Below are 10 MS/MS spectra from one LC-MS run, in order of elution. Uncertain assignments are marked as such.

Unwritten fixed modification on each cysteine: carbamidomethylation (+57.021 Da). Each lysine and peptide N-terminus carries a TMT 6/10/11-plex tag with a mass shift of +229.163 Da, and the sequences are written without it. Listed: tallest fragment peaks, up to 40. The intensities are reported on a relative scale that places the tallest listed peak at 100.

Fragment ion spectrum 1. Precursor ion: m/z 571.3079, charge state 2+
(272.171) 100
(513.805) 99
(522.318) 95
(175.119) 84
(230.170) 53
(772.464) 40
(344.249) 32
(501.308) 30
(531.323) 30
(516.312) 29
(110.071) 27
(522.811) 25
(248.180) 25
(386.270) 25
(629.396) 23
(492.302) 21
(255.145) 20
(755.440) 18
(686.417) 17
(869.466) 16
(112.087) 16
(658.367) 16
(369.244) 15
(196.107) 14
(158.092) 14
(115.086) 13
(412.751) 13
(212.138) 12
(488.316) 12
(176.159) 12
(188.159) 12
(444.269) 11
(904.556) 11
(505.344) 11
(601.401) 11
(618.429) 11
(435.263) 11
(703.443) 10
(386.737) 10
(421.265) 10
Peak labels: immonium R-NH3 at 112.09, y(1)-NH3 at 158.09, y(1) at 175.12, tag ion at 230.17, y(2)-NH3 at 255.15, y(2) at 272.17, b(1) at 386.27, b(5)-H3PO4^2 at 386.74, b(6)-H3PO4^2 at 435.26, a(2) at 505.34, b(2)-NH3 at 516.31, precursor-H3PO4^2 at 522.32, a(3) at 618.43, b(3)-NH3 at 629.40, y(6)-H3PO4 at 658.37, b(4)-NH3 at 686.42, b(4) at 703.44, b(5)-H3PO4 at 772.46
Peptide call: RFIGS(+79.97)PR
ID confidence: confident
Modifications: phosphorylation on S5; Precursor error: +0.4 ppm; Matched intensity: 55%; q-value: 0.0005

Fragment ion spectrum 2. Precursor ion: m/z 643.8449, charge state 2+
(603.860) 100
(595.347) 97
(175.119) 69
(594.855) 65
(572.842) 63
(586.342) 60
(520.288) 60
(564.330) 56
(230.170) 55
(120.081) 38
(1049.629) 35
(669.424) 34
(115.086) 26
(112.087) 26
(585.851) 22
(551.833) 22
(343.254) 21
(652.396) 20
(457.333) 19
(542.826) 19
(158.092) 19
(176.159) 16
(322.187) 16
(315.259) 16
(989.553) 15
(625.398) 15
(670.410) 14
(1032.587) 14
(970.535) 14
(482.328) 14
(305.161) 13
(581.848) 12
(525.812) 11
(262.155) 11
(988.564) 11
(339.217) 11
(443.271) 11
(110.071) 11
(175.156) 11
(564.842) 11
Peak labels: immonium R-NH3 at 112.09, immonium F at 120.08, y(1)-NH3 at 158.09, y(1) at 175.12, tag ion at 230.17, y(2)-NH3 at 305.16, a(1) at 315.26, y(2) at 322.19, b(1) at 343.25, b(2)-NH3 at 482.33, y(4) at 520.29, precursor-H3PO4^2 at 594.86, b(4)-H3PO4 at 669.42
Peptide call: IRTS(+79.97)PTFR
ID confidence: fairly confident
Runners-up: IRT(+79.97)SPTFR [doubtful]
Modifications: phosphorylation on S4; Precursor error: +0.4 ppm; Matched intensity: 38%; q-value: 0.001

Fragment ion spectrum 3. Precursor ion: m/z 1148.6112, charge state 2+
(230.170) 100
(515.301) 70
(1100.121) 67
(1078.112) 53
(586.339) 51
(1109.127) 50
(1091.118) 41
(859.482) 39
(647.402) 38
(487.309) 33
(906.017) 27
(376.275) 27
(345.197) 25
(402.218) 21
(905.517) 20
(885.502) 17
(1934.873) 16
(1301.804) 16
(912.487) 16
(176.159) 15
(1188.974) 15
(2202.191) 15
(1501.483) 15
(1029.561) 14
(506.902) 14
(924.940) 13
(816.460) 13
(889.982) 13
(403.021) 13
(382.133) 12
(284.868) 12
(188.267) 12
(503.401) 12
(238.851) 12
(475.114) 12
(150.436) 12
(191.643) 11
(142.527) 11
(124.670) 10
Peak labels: tag ion at 230.17, b(1) at 345.20, y(1) at 376.28, b(2) at 402.22, a(3) at 487.31, b(3) at 515.30, b(4) at 586.34, y(3) at 647.40, y(5) at 859.48, y(7)-H3PO4 at 1029.56
Peptide call: DGLAPEKTS(+79.97)PDRDK
ID confidence: fairly confident
Runners-up: DGLAPEKT(+79.97)SPDRDK [doubtful]
Modifications: phosphorylation on S9; Precursor error: -0.1 ppm; Matched intensity: 43%

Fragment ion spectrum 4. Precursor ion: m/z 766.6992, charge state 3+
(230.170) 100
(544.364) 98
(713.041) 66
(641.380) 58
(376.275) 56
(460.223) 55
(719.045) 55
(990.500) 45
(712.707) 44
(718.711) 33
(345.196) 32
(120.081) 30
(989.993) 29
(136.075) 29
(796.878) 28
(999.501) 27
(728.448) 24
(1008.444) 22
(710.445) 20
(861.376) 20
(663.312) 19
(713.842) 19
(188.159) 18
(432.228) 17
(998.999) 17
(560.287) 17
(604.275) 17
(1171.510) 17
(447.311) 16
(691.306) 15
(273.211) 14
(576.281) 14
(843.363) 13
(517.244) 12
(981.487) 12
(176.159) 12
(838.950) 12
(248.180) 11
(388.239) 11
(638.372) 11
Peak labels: immonium F at 120.08, immonium Y at 136.08, tag ion at 230.17, b(1) at 345.20, y(1) at 376.28, a(2) at 432.23, y(2) at 447.31, b(2) at 460.22, b(3) at 517.24, y(3) at 544.36, a(4) at 576.28, b(4) at 604.28, y(9)-H3PO4^2 at 638.37, a(5) at 663.31, b(5) at 691.31, b(7)-CH4SO at 861.38, b(8)-CH4SO at 1008.44, b(9)-CH4SO at 1171.51
Peptide call: DDGSSM(+15.99)SFYVRPS(+79.97)PAK
ID confidence: leaning
Runners-up: DDGSSM(+15.99)S(+79.97)FYVRPSPAK [doubtful]; DDGSSM(+15.99)SFY(+79.97)VRPSPAK [doubtful]

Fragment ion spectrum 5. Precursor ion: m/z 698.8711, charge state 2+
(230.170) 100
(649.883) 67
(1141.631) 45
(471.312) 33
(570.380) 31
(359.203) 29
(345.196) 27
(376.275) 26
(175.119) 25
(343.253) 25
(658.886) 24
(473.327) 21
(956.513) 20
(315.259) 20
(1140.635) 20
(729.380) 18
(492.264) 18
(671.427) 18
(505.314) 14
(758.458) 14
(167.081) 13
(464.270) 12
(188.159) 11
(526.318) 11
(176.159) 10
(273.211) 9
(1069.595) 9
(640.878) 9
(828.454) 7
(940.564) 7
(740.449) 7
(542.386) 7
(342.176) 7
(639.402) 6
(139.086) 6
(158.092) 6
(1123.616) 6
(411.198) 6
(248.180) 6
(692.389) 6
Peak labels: y(1)-NH3 at 158.09, y(1) at 175.12, tag ion at 230.17, a(1) at 315.26, y(3)-NH3 at 342.18, b(1) at 343.25, y(3) at 359.20, b(2) at 471.31, a(3) at 542.39, b(3) at 570.38, precursor-H3PO4^2 at 649.88, b(4) at 671.43, y(7)-H3PO4 at 729.38, b(5)-H2O at 740.45, b(5) at 758.46, y(8)-H3PO4 at 828.45, b(7)-H3PO4 at 940.56, y(9)-H3PO4 at 956.51
Peptide call: IQVTSLS(+79.97)PSR
ID confidence: confident
Modifications: phosphorylation on S7; Precursor error: -3.5 ppm; Matched intensity: 58%; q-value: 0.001

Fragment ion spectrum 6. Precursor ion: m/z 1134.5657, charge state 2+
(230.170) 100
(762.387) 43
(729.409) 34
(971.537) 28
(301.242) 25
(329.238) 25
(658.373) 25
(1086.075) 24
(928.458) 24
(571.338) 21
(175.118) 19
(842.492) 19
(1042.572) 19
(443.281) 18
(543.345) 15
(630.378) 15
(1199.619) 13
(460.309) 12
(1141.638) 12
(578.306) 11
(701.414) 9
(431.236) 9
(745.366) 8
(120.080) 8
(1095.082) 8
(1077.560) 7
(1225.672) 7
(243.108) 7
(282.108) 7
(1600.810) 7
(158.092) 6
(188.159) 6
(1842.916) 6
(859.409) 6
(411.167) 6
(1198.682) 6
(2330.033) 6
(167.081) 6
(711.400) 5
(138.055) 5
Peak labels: immonium F at 120.08, y(1)-NH3 at 158.09, y(1) at 175.12, tag ion at 230.17, internal-NQ at 243.11, a(1) at 301.24, b(1) at 329.24, y(3) at 431.24, b(2) at 443.28, a(3) at 543.35, b(3) at 571.34, y(4) at 578.31, a(4) at 630.38, b(4) at 658.37, a(5) at 701.41, b(5)-H2O at 711.40, b(5) at 729.41, y(6)-NH3 at 745.37, y(6) at 762.39, b(6) at 842.49, y(8)-H3PO4 at 928.46, b(7) at 971.54, b(8) at 1042.57, b(9) at 1141.64, y(11)-H3PO4 at 1199.62, b(10)-NH3 at 1225.67
Peptide call: VNQSALEAVTPS(+79.97)PSFQQR
ID confidence: fairly confident
Modifications: phosphorylation on S12; Precursor error: +0.8 ppm; Matched intensity: 82%

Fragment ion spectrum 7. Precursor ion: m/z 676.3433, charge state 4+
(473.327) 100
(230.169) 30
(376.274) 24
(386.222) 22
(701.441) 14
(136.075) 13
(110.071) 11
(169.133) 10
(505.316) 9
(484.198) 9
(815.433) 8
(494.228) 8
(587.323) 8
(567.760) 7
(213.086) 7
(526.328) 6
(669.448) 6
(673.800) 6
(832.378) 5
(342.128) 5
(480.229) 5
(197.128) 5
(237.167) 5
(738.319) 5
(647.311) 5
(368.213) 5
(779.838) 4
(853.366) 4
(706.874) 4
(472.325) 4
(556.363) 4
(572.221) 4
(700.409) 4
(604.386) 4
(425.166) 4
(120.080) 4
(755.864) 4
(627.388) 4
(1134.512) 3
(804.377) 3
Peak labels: immonium F at 120.08, immonium Y at 136.08, tag ion at 230.17, y(1) at 376.27, y(2) at 505.32, b(3)-H3PO4 at 526.33, y(3) at 604.39, b(9)-H2O^2 at 647.31, y(4) at 701.44, b(11)-H3PO4^2 at 706.87, b(11)^2 at 755.86
Peptide call: RAS(+79.97)PNLFSEAQYQEAPVEK
ID confidence: tentative
Runners-up: RASPNLFS(+79.97)EAQYQEAPVEK [doubtful]

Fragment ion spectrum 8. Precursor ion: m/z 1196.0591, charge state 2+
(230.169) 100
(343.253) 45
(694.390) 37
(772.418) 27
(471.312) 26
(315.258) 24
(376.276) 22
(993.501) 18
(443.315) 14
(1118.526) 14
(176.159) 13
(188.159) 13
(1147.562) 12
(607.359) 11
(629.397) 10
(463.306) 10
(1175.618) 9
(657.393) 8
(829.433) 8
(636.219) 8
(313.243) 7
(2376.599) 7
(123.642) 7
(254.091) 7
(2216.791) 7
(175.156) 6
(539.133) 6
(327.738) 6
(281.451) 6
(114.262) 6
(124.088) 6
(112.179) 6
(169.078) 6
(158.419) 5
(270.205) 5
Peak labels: tag ion at 230.17, a(1) at 315.26, b(1) at 343.25, y(1) at 376.28, a(2) at 443.32, y(2) at 463.31, b(2) at 471.31, y(4) at 607.36, a(3) at 629.40, b(3) at 657.39, y(5) at 694.39, b(4) at 772.42, b(5) at 829.43, y(8) at 993.50, b(8) at 1118.53
Peptide call: LQWDGSSDLS(+79.97)PSDSGSSK
ID confidence: confident
Modifications: phosphorylation on S10; Precursor error: -0.3 ppm; Matched intensity: 72%; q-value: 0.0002

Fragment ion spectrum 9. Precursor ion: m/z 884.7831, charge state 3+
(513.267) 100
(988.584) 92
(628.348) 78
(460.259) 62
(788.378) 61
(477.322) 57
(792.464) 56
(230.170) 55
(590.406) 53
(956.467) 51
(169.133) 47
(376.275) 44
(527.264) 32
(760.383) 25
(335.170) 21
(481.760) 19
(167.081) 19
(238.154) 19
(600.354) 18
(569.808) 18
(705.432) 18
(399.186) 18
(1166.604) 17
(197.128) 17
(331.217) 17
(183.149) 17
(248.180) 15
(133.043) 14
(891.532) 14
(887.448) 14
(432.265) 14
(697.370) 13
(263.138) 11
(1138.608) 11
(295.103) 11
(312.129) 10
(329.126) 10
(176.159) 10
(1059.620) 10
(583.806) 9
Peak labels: immonium C(cam) at 133.04, internal-PV-CO at 169.13, internal-PV at 197.13, tag ion at 230.17, internal-PAC at 329.13, b(1) at 331.22, y(1) at 376.28, internal-PVSD at 399.19, a(2) at 432.27, b(2) at 460.26, y(2) at 477.32, y(3) at 590.41, a(4) at 600.35, b(4) at 628.35, y(4) at 705.43, a(5) at 760.38, b(5) at 788.38, y(5) at 792.46, b(6) at 887.45, y(6) at 891.53, b(7)-H3PO4 at 956.47, y(7) at 988.58, y(8) at 1059.62, b(9)-H3PO4 at 1166.60
Peptide call: TEPACVS(+79.97)PIQNSAPVSDLTK
ID confidence: confident
Modifications: phosphorylation on S7; Precursor error: -0.3 ppm; Matched intensity: 72%; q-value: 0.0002

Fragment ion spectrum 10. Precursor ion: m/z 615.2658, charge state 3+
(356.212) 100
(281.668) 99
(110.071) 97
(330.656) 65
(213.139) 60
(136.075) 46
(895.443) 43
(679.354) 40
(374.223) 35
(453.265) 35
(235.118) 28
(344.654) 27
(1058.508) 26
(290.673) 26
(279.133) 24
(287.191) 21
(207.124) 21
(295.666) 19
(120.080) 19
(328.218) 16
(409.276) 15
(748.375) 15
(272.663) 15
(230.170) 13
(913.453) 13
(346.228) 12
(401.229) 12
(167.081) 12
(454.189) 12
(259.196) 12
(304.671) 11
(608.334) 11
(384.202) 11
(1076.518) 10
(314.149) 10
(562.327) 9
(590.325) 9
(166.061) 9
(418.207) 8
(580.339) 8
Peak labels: immonium H at 110.07, immonium F at 120.08, immonium Y at 136.08, internal-PH-CO at 207.12, tag ion at 230.17, internal-PH at 235.12, a(1) at 259.20, y(2) at 279.13, b(1) at 287.19, b(4)-H3PO4^2 at 295.67, b(4)^2 at 344.65, b(2)-H3PO4 at 356.21, internal-PFR at 401.23, y(3)-NH3 at 418.21, b(3)-H3PO4 at 453.27, b(2) at 454.19, b(4)-H3PO4 at 590.33, y(5) at 679.35, y(6)-H3PO4 at 748.38, y(7)-H3PO4 at 895.44, y(8)-H3PO4 at 1058.51
Peptide call: GS(+79.97)PHYFS(+79.97)PFRPY
ID confidence: confident
Modifications: phosphorylation on S2 and phosphorylation on S7; Precursor error: +1.1 ppm; Matched intensity: 58%

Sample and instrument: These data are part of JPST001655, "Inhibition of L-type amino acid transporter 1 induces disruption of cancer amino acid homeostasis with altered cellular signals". The material is from Homo sapiens. Phosphoproteomics of three human biliary tract cancer cell lines treated briefly with the LAT1 inhibitor JPH203 versus untreated controls. Cells were treated for 15 or 30 minutes to find immediate phosphorylation signaling changes. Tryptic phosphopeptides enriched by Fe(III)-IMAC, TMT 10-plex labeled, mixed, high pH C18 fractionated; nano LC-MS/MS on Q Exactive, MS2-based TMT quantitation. Conditions of this sample: material: biliary tract cancer cells; strain: KKU-100; time: 30 min; extract: Fe(III)-IMAC phosphopeptide enrichment. Protease used: trypsin. Spectra were acquired on Q Exactive.